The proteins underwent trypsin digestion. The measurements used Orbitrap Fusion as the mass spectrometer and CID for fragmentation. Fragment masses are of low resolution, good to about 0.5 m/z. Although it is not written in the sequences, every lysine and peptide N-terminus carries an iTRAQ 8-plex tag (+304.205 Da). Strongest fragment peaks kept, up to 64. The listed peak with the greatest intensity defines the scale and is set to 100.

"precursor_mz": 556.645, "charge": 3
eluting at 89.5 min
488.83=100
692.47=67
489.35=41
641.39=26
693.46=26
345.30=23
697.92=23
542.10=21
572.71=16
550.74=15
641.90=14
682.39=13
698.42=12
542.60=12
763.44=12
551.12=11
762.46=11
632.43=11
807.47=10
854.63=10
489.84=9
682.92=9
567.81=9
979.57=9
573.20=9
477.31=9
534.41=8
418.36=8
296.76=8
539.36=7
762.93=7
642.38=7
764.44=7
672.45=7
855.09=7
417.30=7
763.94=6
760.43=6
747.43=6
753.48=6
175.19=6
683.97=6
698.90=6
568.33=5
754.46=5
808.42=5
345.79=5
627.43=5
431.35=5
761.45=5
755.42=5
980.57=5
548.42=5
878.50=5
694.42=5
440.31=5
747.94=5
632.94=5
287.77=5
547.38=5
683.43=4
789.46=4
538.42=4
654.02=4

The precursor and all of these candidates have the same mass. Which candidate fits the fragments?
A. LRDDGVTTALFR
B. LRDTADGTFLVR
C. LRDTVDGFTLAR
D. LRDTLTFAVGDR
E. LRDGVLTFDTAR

The answer is B, LRDTADGTFLVR.

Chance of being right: 0.99
Annotation: y1 (175.19) | b3++ (345.30) | b1 (418.36) | b6++ (488.83) | y4 (534.41) | precursor-H2O+++ (550.74) | b8++ (567.81) | b9-H2O++ (632.43) | b9++ (641.39) | b3-NH3 (672.45) | y6 (692.47) | y6 13C (693.46) | b10++ (697.92) | b11++ (747.43) | a4 (762.46) | y7 (807.47) | y7 13C (808.42) | y8 (878.50) | y9 (979.57) | y9 13C (980.57)